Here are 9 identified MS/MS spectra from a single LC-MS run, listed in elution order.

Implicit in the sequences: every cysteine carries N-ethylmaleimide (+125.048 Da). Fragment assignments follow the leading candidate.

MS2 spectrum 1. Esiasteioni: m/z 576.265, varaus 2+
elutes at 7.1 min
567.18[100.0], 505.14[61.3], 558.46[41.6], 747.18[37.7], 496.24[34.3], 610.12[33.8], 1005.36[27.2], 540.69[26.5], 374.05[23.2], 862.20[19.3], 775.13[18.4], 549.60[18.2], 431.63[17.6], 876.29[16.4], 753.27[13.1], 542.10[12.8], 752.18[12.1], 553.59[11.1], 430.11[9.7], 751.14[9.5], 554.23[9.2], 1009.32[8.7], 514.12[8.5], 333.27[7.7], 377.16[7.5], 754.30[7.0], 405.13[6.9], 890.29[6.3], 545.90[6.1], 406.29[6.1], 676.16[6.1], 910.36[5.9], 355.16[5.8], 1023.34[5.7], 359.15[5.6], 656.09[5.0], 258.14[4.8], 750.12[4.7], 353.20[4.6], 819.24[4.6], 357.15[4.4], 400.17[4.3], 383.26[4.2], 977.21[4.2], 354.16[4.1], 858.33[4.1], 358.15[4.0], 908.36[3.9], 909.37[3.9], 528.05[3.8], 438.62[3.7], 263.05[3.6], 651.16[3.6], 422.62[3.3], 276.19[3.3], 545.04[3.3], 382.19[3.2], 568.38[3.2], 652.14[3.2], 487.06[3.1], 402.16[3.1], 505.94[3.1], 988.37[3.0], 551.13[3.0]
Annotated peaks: 333.27 y(3), 496.24 y(4), 610.12 y(5), 747.18 y(6), 374.05 y(6)++, 862.20 y(7), 431.63 y(7)++, 1009.32 y(8), 505.14 y(8)++, 540.69 y(9)++, 405.13 b(4), 542.10 b(5), 656.09 b(6), 819.24 b(7), 890.29 b(8), 977.21 b(9), 377.16 a(4), 514.12 a(5), 567.18 precursor-H2O++
Proposed peptide: AAFDHNYASR, 0.99
Monoisotopic mass: 1150.5156 Da
Backbone bonds with an ion: 9 of 9
Observed mass: 1150.515 Da

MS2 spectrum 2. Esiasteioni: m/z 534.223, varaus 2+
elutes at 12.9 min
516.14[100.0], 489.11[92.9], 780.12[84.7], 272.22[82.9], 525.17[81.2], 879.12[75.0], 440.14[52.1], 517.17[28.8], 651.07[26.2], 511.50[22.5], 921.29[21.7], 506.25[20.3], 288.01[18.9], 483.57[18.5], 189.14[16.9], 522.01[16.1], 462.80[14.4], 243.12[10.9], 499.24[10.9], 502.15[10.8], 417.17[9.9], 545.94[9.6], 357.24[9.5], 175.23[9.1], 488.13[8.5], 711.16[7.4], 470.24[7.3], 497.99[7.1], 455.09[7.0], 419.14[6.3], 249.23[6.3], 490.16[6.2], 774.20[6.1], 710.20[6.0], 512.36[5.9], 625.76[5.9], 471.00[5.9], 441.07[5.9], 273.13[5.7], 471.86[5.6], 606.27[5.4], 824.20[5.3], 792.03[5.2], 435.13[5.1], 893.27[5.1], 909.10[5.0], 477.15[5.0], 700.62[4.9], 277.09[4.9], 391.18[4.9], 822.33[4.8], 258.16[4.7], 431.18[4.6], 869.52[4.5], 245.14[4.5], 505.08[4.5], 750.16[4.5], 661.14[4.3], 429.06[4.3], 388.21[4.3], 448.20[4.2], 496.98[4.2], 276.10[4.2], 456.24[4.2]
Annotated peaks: 276.10 y(2), 522.01 y(4), 651.07 y(5), 780.12 y(6), 879.12 y(7), 440.14 y(7)++, 189.14 b(2), 288.01 b(3), 417.17 b(4), 545.94 b(5), 661.14 b(6), 792.03 b(7), 921.29 b(8), 505.08 y(4)-NH3, 774.20 b(7)-H2O, 525.17 precursor-H2O++
Proposed peptide: GMVEEDMEK, 0.99
Monoisotopic mass: 1066.4311 Da
Backbone bonds with an ion: 7 of 8
Observed mass: 1066.431 Da

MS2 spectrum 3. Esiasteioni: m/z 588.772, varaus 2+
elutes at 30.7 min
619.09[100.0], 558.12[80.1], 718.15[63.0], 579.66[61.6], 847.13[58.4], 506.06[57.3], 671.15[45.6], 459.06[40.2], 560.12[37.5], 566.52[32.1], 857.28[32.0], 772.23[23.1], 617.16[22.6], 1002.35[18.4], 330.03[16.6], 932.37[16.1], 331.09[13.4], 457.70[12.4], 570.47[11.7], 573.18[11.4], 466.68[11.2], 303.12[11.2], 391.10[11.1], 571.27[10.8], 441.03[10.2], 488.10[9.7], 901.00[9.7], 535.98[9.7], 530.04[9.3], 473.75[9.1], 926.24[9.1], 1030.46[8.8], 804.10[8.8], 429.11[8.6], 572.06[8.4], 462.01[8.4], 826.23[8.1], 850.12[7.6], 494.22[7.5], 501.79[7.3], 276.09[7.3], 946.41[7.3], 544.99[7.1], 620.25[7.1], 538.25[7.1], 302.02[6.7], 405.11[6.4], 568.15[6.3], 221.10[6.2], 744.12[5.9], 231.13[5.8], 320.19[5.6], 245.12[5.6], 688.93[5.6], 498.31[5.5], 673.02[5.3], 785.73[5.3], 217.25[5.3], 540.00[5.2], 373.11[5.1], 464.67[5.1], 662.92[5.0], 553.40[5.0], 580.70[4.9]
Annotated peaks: 276.09 y(2), 391.10 y(3), 506.06 y(4), 619.09 y(5), 718.15 y(6), 847.13 y(7), 946.41 y(8), 473.75 y(8)++, 330.03 b(3), 459.06 b(4), 558.12 b(5), 671.15 b(6), 1002.35 b(9), 373.11 y(3)-H2O, 488.10 y(4)-H2O, 441.03 b(4)-H2O, 302.02 a(3), 579.66 precursor-H2O++, 620.25 y(5) isotope
Proposed peptide: DDVEVLDDTR, 0.99
Monoisotopic mass: 1175.5306 Da
Backbone bonds with an ion: 8 of 9
Observed mass: 1175.529 Da

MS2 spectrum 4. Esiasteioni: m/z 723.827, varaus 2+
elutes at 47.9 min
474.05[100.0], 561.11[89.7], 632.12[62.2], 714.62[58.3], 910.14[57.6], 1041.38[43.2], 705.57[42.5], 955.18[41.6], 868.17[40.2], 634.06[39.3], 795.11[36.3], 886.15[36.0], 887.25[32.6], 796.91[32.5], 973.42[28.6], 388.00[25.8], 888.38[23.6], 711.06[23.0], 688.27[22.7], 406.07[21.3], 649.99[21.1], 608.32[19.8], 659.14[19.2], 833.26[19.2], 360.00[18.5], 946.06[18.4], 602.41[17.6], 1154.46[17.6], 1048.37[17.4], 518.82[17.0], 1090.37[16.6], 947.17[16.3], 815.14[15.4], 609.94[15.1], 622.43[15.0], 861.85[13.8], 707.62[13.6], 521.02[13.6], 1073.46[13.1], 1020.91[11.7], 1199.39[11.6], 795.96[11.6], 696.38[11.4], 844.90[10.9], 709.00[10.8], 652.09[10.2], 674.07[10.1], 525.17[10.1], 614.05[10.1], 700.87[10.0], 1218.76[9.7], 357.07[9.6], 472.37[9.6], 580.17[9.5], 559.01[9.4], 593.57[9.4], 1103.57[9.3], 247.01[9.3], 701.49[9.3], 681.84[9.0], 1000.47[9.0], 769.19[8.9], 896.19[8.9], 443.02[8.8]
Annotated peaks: 474.05 y(4), 561.11 y(5), 632.12 y(6), 795.11 y(7), 910.14 y(8), 1041.38 y(9), 521.02 y(9)++, 1154.46 y(10), 659.14 y(11)++, 406.07 b(3), 652.09 b(5), 815.14 b(6), 886.15 b(7), 1199.39 b(10), 360.00 y(3)-NH3, 388.00 b(3)-H2O, 634.06 b(5)-H2O, 868.17 b(7)-H2O, 955.18 b(8)-H2O, 714.62 precursor-H2O++, 795.96 y(7) isotope
Proposed peptide: EYLMDYASPETK, 0.99
Monoisotopic mass: 1445.6384 Da
Backbone bonds with an ion: 9 of 11
Observed mass: 1445.639 Da

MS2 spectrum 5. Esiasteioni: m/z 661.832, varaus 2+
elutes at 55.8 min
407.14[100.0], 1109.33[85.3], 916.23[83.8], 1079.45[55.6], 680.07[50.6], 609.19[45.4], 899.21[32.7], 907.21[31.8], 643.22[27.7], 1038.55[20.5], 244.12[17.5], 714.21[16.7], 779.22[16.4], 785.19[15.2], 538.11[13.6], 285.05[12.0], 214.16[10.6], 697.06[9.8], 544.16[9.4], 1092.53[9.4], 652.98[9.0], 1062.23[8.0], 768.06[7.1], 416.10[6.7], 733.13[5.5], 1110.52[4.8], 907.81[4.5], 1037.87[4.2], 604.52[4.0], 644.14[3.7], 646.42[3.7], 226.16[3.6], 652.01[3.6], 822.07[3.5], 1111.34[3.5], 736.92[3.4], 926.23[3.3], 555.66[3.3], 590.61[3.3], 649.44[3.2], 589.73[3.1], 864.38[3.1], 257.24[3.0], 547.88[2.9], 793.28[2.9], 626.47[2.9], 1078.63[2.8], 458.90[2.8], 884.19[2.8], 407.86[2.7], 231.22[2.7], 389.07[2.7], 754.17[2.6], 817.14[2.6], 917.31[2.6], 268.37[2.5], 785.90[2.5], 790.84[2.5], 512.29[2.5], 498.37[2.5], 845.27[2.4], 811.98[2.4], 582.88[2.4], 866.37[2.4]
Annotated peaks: 244.12 y(2), 407.14 y(3), 538.11 y(4), 609.19 y(5), 680.07 y(6), 779.22 y(7), 907.21 y(8), 1038.55 y(9), 1109.33 y(10), 214.16 b(2), 285.05 b(3), 416.10 b(4), 544.16 b(5), 643.22 b(6), 714.21 b(7), 785.19 b(8), 916.23 b(9), 1079.45 b(10), 389.07 y(3)-H2O, 1092.53 y(10)-NH3, 697.06 b(7)-NH3, 899.21 b(9)-NH3, 652.98 precursor-H2O++, 644.14 b(6) isotope, 917.31 b(9) isotope, 1110.52 y(10) isotope
Proposed peptide: NVAMQVAAMYPK, 0.99
Monoisotopic mass: 1321.6523 Da
Backbone bonds with an ion: 9 of 11
Observed mass: 1321.649 Da

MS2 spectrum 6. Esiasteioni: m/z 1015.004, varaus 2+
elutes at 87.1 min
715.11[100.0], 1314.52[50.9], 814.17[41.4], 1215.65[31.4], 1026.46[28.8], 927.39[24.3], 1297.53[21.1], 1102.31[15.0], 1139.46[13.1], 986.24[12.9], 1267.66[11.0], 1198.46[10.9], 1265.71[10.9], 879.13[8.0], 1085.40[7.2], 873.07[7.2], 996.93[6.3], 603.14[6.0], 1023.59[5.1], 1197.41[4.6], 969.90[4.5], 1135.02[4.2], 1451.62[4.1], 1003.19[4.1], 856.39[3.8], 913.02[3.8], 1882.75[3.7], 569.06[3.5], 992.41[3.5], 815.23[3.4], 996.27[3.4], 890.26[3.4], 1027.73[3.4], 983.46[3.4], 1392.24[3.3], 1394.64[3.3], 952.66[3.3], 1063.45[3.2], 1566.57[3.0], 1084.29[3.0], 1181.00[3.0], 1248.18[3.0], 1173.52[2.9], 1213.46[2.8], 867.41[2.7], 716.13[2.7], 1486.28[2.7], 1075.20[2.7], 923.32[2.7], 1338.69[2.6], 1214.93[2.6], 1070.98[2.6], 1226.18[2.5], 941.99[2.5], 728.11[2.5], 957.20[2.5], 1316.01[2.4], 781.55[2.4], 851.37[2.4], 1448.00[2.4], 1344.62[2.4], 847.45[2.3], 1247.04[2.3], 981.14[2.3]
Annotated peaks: 715.11 y(7), 814.17 y(8), 927.39 y(9), 1026.46 y(10), 1139.46 y(11), 1267.66 y(12), 1338.69 y(13), 1566.57 y(15), 890.26 b(7), 1003.19 b(8), 1102.31 b(9), 1215.65 b(10), 1314.52 b(11), 1882.75 b(17), 873.07 b(7)-NH3, 986.24 b(8)-NH3, 1084.29 b(9)-H2O, 1085.40 b(9)-NH3, 1197.41 b(10)-H2O, 1198.46 b(10)-NH3, 1297.53 b(11)-NH3, 1394.64 b(12)-NH3, 716.13 y(7) isotope, 815.23 y(8) isotope
Proposed peptide: AYCNNAQIVIVPADVADK, 0.99
Monoisotopic mass: 2027.9986 Da
Backbone bonds with an ion: 9 of 17
Observed mass: 2027.993 Da

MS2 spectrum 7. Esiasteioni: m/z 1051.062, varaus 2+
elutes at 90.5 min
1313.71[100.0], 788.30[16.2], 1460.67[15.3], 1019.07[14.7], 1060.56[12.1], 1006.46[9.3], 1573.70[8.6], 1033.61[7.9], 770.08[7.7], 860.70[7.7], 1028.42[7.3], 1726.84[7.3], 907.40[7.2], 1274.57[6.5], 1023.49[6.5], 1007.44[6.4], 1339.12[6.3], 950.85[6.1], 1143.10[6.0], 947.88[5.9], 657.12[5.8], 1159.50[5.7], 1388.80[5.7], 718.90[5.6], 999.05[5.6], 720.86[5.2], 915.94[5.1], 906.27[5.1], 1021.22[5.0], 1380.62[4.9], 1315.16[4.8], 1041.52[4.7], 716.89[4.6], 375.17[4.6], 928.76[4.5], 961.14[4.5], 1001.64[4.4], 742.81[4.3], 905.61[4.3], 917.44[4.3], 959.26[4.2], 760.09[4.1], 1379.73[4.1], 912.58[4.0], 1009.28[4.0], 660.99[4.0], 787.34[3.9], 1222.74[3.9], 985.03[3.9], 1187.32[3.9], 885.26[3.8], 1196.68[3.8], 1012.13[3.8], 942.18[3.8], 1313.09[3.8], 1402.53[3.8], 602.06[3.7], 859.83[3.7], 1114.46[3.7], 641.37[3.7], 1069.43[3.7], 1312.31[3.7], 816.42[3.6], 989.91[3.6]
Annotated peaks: 375.17 y(3), 1060.56 y(10), 1159.50 y(11), 1313.71 y(13), 1460.67 y(14), 1573.70 y(15), 787.34 y(15)++, 641.37 b(6), 788.30 b(7), 885.26 b(8), 1041.52 b(10), 1726.84 b(17), 1023.49 b(10)-H2O
Proposed peptide: IIDSVLM[+15.9949]PGVTVEEGAVVTR, 0.99
Monoisotopic mass: 2100.1137 Da
Backbone bonds with an ion: 7 of 19
Observed mass: 2100.109 Da

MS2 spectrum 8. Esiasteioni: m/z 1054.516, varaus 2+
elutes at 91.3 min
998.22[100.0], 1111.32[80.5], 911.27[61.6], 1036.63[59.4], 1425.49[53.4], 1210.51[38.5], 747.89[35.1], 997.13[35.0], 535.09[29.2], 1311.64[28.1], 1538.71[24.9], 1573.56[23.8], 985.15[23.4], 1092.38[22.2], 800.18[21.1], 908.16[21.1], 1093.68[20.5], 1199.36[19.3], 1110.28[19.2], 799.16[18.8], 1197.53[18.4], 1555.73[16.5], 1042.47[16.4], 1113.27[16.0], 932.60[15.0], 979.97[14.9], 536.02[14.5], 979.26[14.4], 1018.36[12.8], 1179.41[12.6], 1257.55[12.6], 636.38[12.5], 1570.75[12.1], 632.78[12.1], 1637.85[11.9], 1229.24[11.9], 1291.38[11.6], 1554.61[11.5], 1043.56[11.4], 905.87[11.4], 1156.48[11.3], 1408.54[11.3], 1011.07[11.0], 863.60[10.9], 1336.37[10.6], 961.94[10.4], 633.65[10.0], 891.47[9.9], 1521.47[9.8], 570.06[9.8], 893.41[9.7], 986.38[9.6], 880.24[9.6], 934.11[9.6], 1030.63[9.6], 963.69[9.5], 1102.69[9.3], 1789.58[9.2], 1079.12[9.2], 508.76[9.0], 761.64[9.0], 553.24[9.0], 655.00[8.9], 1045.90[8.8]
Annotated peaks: 747.89 y(7), 911.27 y(8), 998.22 y(9), 1111.32 y(10), 1210.51 y(11), 1311.64 y(12), 1425.49 y(13), 1538.71 y(14), 1637.85 y(15), 570.06 b(5), 1110.28 b(10), 1197.53 b(11), 1789.58 b(16), 1408.54 y(13)-NH3, 1521.47 y(14)-NH3, 553.24 b(5)-NH3, 880.24 b(8)-H2O, 979.26 b(9)-H2O, 1092.38 b(10)-H2O, 1179.41 b(11)-H2O, 997.13 b(9) or y(18)++
Proposed peptide: NEVQVINTVLSYDENASGR, 0.99
Monoisotopic mass: 2107.0182 Da
Backbone bonds with an ion: 10 of 18
Observed mass: 2107.017 Da

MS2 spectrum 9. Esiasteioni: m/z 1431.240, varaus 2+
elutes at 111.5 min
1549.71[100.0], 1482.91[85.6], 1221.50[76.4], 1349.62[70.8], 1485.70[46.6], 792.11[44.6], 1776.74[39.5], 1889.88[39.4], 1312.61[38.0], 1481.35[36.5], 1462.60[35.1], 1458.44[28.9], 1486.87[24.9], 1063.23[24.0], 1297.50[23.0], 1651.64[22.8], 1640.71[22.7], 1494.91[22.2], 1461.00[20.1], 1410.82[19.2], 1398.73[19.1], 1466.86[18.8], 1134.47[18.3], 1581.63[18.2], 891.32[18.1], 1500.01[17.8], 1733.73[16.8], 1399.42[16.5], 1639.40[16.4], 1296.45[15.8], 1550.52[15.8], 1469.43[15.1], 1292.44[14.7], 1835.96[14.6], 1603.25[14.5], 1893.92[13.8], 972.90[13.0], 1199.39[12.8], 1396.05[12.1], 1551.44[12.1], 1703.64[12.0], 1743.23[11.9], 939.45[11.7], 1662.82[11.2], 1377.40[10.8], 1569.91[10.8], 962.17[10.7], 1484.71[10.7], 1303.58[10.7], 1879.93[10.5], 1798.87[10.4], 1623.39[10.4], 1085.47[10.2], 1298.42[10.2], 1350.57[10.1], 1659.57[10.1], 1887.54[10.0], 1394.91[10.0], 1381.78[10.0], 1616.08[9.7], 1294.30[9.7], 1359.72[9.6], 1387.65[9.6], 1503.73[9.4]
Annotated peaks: 792.11 y(7), 891.32 y(8), 1134.47 y(11), 1221.50 y(12), 1292.44 y(13), 1349.62 y(14), 1462.60 y(15), 1549.71 y(16), 1662.82 y(17), 1776.74 y(18), 1889.88 y(19), 1085.47 b(10), 1199.39 b(11), 1312.61 b(12), 1640.71 b(16), 1798.87 b(18), 1484.71 a(14), 1350.57 y(14) isotope, 1550.52 y(16) isotope
Proposed peptide: MEIDAIGEILNISLGASATAVSTMLNAR, 0.90
Monoisotopic mass: 2860.4674 Da
Backbone bonds with an ion: 12 of 27
Observed mass: 2860.465 Da

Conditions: Protein digestion was performed with trypsin. These are CID spectra acquired on Orbitrap Fusion Lumos. MS2 resolution: low (0.5 m/z tolerance).